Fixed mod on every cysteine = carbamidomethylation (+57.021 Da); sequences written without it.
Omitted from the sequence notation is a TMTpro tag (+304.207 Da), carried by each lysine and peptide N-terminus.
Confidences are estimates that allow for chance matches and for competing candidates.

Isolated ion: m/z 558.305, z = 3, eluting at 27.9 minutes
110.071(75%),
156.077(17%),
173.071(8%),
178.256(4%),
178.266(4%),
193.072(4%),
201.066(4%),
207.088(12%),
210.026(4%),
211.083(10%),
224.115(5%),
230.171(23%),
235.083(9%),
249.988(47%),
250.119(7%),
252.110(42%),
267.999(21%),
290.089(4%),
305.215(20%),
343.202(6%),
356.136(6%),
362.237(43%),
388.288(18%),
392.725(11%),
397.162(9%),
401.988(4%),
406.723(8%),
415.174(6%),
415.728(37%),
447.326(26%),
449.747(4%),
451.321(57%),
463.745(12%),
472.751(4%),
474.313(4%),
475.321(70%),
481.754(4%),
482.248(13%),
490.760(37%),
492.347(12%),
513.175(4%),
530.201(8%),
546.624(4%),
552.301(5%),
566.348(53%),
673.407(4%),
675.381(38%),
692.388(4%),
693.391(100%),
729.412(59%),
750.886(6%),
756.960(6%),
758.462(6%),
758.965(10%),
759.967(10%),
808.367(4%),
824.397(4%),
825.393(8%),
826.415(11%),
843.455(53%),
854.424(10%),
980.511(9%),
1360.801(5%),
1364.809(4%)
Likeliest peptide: GIW(+31.99)HNYDK
How sure: very likely, 90%
Close rivals: nothing close
Elemental formula: C64[13C]14H115N15[15N]4O21
Intensity explained: 70%
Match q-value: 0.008
Source protein: Creatine kinase S-type, mitochondrial (Ckmt2, Q6P8J7)
Species: Mus musculus
Neutral mass: 1671.893 Da
Stretches of unproven order: none
Peak annotations: y1 +K at 451.32; y2 +D at 566.35; y3 +Y at 729.41; y4 +N at 843.46; y5 +H at 980.51; y5^2 at 490.76; b1 +G at 362.24; b2 +I at 475.32; b3 +W(+31.99) at 693.39; b4^2 +H at 415.73; b5^2 +N at 472.75; y5-18^2 at 481.75; y5-17^2 at 482.25; b3-18 at 675.38; b4-18^2 at 406.72; b5-18^2 at 463.75; a2 at 447.33; prec-18^3 at 552.30; int(HN-28) at 224.12; int(HN) at 252.11; int(W(+31.99)H) at 356.14; int(HNY) at 415.17; int(HNYD) at 530.20; imm H at 110.07; intact tag at 305.22

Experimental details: Organism(s): Mus musculus. Recorded for this sample: material: heart. Proteolysis was carried out with trypsin. MS2 spectra: HCD, acquired on Orbitrap Fusion Lumos.